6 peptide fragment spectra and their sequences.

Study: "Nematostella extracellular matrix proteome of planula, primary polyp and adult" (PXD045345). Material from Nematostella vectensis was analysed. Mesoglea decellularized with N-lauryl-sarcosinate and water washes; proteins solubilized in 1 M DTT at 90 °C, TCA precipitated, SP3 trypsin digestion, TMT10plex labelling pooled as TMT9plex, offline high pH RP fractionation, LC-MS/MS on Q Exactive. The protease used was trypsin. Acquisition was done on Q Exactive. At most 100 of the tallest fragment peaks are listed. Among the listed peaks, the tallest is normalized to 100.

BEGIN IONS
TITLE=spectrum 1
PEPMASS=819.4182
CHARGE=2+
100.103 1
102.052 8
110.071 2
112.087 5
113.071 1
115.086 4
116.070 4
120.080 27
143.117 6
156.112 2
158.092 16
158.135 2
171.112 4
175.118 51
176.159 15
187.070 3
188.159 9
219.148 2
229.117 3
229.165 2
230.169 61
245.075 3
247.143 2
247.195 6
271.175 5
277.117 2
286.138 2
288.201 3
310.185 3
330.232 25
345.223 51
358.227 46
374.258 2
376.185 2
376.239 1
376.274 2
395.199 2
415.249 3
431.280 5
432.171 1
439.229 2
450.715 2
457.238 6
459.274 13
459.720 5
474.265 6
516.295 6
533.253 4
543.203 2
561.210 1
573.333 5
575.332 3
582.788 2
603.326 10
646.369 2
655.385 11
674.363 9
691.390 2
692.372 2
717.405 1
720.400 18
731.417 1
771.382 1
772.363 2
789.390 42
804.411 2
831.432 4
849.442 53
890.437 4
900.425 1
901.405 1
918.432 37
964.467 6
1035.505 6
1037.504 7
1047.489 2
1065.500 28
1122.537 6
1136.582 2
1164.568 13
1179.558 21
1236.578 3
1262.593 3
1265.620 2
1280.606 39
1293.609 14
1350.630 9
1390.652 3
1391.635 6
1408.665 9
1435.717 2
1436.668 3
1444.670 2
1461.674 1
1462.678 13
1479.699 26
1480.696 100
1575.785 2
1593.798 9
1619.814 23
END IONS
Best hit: (+229.16)-QTGSADEFVEGLR (prob. 0.99)
Molecular formula: C67[13C]4H113N18[15N]O25
Theoretical neutral mass: 1636.8260 Da
Taxon: Nematostella vectensis
Measured neutral mass: 1636.822 Da
Order not shown by the fragments: none
Marked peaks:
112.087 → Imm-R-17
120.080 → Imm-F
143.117 → int GL-28
158.092 → y1-17
171.112 → int GL
175.118 → y1
187.070 → int AD
219.148 → int FV-28
229.117 → int VE
230.169 → intact tag
245.075 → int DE
247.143 → int FV
271.175 → y2-17
277.117 → int EF
286.138 → int VEG
288.201 → y2
330.232 → a1
345.223 → y3
358.227 → b1
376.185 → int EFV
431.280 → a2
457.238 → y4-17
459.274 → b2
474.265 → y4
516.295 → b3
573.333 → y5
575.332 → a4
603.326 → b4
646.369 → a5
674.363 → b5
720.400 → y6
771.382 → b6-18
772.363 → b6-17
789.390 → b6
831.432 → y7-18
849.442 → y7
890.437 → a7
900.425 → b7-18
901.405 → b7-17
918.432 → b7
964.467 → y8
1035.505 → y9
1037.504 → a8
1047.489 → b8-18
1065.500 → b8
1122.537 → y10
1164.568 → b9
1179.558 → y11
1262.593 → y12-18
1265.620 → a10
1280.606 → y12
1293.609 → b10
1350.630 → b11

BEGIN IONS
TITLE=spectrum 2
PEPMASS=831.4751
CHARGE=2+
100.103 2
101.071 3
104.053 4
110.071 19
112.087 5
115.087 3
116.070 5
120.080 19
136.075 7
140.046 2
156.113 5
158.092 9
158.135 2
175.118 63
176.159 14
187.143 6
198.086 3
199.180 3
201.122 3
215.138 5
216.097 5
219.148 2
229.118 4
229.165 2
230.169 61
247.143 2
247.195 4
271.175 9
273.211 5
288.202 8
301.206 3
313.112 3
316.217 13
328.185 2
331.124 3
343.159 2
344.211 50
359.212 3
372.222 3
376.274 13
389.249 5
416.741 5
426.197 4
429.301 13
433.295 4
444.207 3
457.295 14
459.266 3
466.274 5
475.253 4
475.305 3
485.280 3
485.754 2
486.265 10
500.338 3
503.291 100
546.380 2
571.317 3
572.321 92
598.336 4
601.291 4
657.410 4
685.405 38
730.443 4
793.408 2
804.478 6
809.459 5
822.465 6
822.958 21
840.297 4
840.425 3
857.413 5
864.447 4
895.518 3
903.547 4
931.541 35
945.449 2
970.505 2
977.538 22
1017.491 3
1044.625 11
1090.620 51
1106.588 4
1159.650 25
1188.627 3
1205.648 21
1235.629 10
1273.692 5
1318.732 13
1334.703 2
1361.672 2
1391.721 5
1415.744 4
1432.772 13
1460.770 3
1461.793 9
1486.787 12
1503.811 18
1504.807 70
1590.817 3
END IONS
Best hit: (+229.16)-NLDIFVLDNTLR (prob. 0.99)
Molecular formula: C72[13C]4H125N18[15N]O22
Theoretical neutral mass: 1660.9351 Da
Measured neutral mass: 1660.936 Da
Order not shown by the fragments: F5-V6
Marked peaks:
112.087 → Imm-R-17
120.080 → Imm-F
158.092 → y1-17
175.118 → y1
187.143 → int TL-28
198.086 → int NT-18
201.122 → int LD-28
215.138 → int TL
216.097 → int NT
219.148 → int FV-28
229.118 → int LD
230.169 → intact tag
247.143 → int FV
271.175 → y2-17
288.202 → y2
313.112 → int DNT-18
316.217 → a1
328.185 → int VLD
331.124 → int DNT
343.159 → int LDN
344.211 → b1
372.222 → y3-17
389.249 → y3
429.301 → a2
444.207 → int LDNT
457.295 → b2
475.253 → int DIFV
485.280 → y4-18
486.265 → y4-17
503.291 → y4
572.321 → b3
601.291 → y5-17
657.410 → a4
685.405 → b4
822.465 → precursor-18^2+
822.958 → precursor-17^2+
903.547 → a6
931.541 → b6
977.538 → y8
1044.625 → b7
1090.620 → y9
1159.650 → b8
1188.627 → y10-17
1205.648 → y10
1273.692 → b9
1318.732 → y11

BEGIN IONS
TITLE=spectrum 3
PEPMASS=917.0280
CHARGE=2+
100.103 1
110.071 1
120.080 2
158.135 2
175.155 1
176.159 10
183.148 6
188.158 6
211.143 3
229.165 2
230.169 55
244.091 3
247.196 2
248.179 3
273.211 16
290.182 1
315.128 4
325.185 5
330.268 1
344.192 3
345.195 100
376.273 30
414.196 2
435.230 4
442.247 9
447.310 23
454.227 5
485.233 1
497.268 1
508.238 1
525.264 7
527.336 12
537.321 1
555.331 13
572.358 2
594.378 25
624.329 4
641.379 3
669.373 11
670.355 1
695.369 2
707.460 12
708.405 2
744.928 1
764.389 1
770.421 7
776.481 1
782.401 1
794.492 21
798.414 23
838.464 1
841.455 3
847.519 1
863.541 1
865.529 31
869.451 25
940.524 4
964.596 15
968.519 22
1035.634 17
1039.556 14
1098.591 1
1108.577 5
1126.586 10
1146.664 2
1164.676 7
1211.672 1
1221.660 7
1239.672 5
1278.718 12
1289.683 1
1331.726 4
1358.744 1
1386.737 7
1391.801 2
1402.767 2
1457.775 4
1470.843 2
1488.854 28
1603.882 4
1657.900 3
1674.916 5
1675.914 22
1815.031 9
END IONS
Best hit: (+229.16)-DPINEAVASLFAK(+229.16) (prob. 0.99)
Molecular formula: C78[13C]8H139N17[15N]2O24
Theoretical neutral mass: 1832.0449 Da
Taxon: Nematostella vectensis
Measured neutral mass: 1832.041 Da
Order not shown by the fragments: none
Marked peaks:
120.080 → Imm-F
183.148 → int PI-28
211.143 → int PI
230.169 → intact tag
244.091 → int NE
315.128 → int NEA
325.185 → int PIN
345.195 → b1
376.273 → y1
414.196 → int NEAV
442.247 → b2
447.310 → y2
454.227 → int PINE
525.264 → int PINEA
527.336 → a3
537.321 → b3-18
555.331 → b3
594.378 → y3
624.329 → int PINEAV
641.379 → a4
669.373 → b4
707.460 → y4
744.928 → y12^2+
770.421 → a5
776.481 → y5-18
794.492 → y5
798.414 → b5
841.455 → a6
847.519 → y6-18
865.529 → y6
869.451 → b6
940.524 → a7
964.596 → y7
968.519 → b7
1035.634 → y8
1039.556 → b8
1098.591 → a9
1108.577 → b9-18
1126.586 → b9
1146.664 → y9-18
1164.676 → y9
1211.672 → a10
1221.660 → b10-18
1239.672 → b10
1278.718 → y10
1358.744 → a11
1386.737 → b11
1391.801 → y11
1457.775 → b12
1470.843 → y12-18
1488.854 → y12

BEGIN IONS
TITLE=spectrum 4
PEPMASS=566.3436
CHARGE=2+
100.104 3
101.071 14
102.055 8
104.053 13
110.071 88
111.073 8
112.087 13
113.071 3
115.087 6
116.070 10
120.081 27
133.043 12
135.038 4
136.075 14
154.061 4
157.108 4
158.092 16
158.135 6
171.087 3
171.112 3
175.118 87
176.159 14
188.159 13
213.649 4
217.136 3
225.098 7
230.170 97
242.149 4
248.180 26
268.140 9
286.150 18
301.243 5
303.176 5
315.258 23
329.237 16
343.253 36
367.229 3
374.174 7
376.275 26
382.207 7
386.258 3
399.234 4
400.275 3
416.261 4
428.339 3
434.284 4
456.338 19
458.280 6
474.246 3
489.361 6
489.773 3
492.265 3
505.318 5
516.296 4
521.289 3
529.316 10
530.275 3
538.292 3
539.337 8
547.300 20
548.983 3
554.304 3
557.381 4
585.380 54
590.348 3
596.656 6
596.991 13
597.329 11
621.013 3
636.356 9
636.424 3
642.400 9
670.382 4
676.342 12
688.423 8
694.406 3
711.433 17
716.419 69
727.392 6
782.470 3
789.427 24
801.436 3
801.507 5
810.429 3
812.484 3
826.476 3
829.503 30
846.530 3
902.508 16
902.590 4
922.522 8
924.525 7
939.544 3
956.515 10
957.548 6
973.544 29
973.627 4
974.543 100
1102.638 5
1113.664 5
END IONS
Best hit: (+229.16)-LIEMLQR (prob. 0.99)
Molecular formula: C47[13C]4H91N12[15N]O13S
Theoretical neutral mass: 1130.6685 Da
Taxon: Nematostella vectensis
Measured neutral mass: 1130.673 Da
Order not shown by the fragments: none
Marked peaks:
101.071 → Imm-Q
102.055 → Imm-E
104.053 → Imm-M
112.087 → Imm-R-17
157.108 → y1-18
158.092 → y1-17
175.118 → y1
230.170 → intact tag
286.150 → y2-17
303.176 → y2
315.258 → a1
343.253 → b1
374.174 → int IEM
399.234 → y3-17
416.261 → y3
428.339 → a2
456.338 → b2
530.275 → y4-17
547.300 → y4
557.381 → a3
585.380 → b3
676.342 → y5
688.423 → a4
716.419 → b4
789.427 → y6
801.507 → a5
829.503 → b5
939.544 → b6-18

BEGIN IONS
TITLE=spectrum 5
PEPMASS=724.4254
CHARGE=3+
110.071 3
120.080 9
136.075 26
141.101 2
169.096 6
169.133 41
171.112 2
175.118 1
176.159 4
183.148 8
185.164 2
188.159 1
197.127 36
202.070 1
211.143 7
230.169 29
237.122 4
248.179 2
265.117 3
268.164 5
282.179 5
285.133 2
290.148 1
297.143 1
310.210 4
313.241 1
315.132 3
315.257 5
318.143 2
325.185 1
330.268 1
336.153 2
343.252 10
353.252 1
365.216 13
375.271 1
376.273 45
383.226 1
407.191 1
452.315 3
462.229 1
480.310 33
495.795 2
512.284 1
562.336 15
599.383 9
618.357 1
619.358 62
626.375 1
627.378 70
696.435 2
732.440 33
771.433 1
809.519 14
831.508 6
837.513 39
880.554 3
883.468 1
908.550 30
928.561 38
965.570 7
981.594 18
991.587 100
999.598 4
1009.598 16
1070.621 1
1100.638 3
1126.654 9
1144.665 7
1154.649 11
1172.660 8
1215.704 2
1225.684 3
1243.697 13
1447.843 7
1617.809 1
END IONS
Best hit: (+229.16)-IHFPLATYAPVIGADK(+229.16) (prob. 0.99)
Molecular formula: C98[13C]8H165N21[15N]2O25
Theoretical neutral mass: 2170.2556 Da
Taxon: Nematostella vectensis
Measured neutral mass: 2170.254 Da
Order not shown by the fragments: P4-L5, A14-D15
Marked peaks:
110.071 → Imm-H
120.080 → Imm-F
136.075 → Imm-Y
141.101 → int AP-28
169.096 → int AP
169.133 → int PV-28
171.112 → int IG
183.148 → int PL-28
197.127 → int PV
211.143 → int PL
230.169 → intact tag
237.122 → int TY-28
265.117 → int TY
268.164 → int APV
282.179 → int PLA
285.133 → int HF
310.210 → int PVI
315.257 → a1
318.143 → int ATY-18
336.153 → int ATY
343.252 → b1
376.273 → y1
383.226 → int PLAT
407.191 → int ATYA
452.315 → a2
480.310 → b2
562.336 → y3
599.383 → a3
619.358 → y4
627.378 → b3
732.440 → y5
809.519 → a5
831.508 → y6
837.513 → b5
880.554 → a6
908.550 → b6
928.561 → y7
981.594 → y8-18
991.587 → b7-18
999.598 → y8
1009.598 → b7
1144.665 → a8
1154.649 → b8-18
1172.660 → b8
1215.704 → a9
1225.684 → b9-18
1243.697 → b9

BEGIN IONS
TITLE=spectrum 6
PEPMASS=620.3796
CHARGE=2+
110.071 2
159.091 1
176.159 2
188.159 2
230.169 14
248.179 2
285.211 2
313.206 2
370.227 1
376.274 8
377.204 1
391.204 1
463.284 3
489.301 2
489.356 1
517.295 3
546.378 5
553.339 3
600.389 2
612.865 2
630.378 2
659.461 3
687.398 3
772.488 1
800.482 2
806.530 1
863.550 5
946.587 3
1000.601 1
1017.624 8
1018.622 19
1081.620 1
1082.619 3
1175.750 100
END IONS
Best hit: (+229.16)-M(+15.99)VFAGIK(+229.16) (prob. 0.90)
Molecular formula: C52[13C]8H100N10[15N]2O13S
Theoretical neutral mass: 1238.7463 Da
Measured neutral mass: 1238.745 Da
Order not shown by the fragments: V2-A4
Marked peaks:
230.169 → intact tag
376.274 → y1
377.204 → b1
489.356 → y2
546.378 → y3
600.389 → y4-17
630.378 → b4-64
687.398 → b5-64
800.482 → b6-64
863.550 → y6